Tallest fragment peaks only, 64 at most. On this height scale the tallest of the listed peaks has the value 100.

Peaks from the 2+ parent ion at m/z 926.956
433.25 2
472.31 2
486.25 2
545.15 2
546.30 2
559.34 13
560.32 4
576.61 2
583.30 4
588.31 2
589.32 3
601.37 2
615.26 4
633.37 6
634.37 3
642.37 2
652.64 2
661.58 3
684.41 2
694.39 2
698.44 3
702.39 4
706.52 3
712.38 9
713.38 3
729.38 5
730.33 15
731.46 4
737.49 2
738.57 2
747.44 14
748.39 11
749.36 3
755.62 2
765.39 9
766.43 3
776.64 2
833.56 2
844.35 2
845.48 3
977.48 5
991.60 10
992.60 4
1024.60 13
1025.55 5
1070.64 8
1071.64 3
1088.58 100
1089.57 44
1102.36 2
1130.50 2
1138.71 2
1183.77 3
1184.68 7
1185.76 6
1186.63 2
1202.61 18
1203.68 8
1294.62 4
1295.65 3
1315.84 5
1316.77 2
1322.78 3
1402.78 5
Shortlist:
* YGTESLNPN[Deamidated]GLM[Oxidation]PTTLK 98%
Mods: deamidation on N9 and oxidation on M12; Calculated monoisotopic mass: 1851.8924 Da; Matched intensity: 65%; Backbone bonds with an ion: 8 of 16; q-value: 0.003; Organism: Bdellovibrio bacteriovorus; Order taken from the database: Y1-E4, G10-L11, P13-K17
Marked peaks:
* 433.25 = b4-H2O
* 559.34 = y5
* 560.32 = y5 isotope
* 633.37 = b6-H2O
* 706.52 = y6
* 737.49 = a7
* 747.44 = b7-H2O
* 765.39 = b7
* 844.35 = b8-H2O
* 977.48 = b9
* 991.60 = y9
* 992.60 = y9 isotope
* 1070.64 = y10-H2O
* 1088.58 = y10
* 1089.57 = y10 isotope
* 1130.50 = b11-NH3
* 1184.68 = y11-H2O
* 1202.61 = y11
* 1203.68 = y11 isotope
* 1294.62 = b12
* 1295.65 = b12 isotope
* 1315.84 = y12
* 1316.77 = y12 isotope
* 1402.78 = y13

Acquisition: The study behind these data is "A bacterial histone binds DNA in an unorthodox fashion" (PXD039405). Conditions of this sample: organism: Bdellovibrio bacteriovorus; material: cells; extract: sucrose gradient top fraction (soluble cytosolic proteins); method: LTQ Orbitrap Velos, CID, 120 min stepped gradient. Proteolysis: trypsin. How were the ions fragmented? By CID. Fragments were measured at unit resolution, so match them within 0.5 m/z.